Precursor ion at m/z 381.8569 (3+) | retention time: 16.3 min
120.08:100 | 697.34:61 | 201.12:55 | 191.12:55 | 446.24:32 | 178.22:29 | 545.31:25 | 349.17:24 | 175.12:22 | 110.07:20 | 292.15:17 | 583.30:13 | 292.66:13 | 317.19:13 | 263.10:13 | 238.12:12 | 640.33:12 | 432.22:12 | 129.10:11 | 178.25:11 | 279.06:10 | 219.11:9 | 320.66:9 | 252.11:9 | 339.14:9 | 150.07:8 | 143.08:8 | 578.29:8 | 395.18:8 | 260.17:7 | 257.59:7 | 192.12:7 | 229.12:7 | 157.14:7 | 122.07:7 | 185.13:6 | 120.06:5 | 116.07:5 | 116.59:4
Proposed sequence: AFDLGGHEAAR - 0.99
PTMs: none
Chemical formula: C49H74N16O16
Theoretical neutral mass: 1142.5469 Da
Error: +1.7 ppm
Backbone bonds with an ion: 7 of 10
Protein: Uncharacterized protein (I4F81_003449, A0ACC3BTD1)
Precursor neutral mass: 1142.549 Da
Stretches of unproven order: A1-F2, D3-L4
Peaks accounted for: F immonium at 120.08, y7 at 697.34, internal DL-CO at 201.12, a2 at 191.12, y4 at 446.24, y7++ at 349.17, y1 at 175.12, H immonium at 110.07, y5++ at 292.15, y5 at 583.30, y3 at 317.19, internal FD at 263.10, y6 at 640.33, b2 at 219.11, y6++ at 320.66, internal AA at 143.08, internal DL at 229.12

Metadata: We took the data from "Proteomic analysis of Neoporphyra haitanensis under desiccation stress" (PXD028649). Sampled organism(s): Pyropia haitanensis. Experimental condition: material: thalli; treatment: desiccation to 5% relative water content. Digest: trypsin. Precursors were fragmented using HCD; instrument: Orbitrap Fusion Lumos.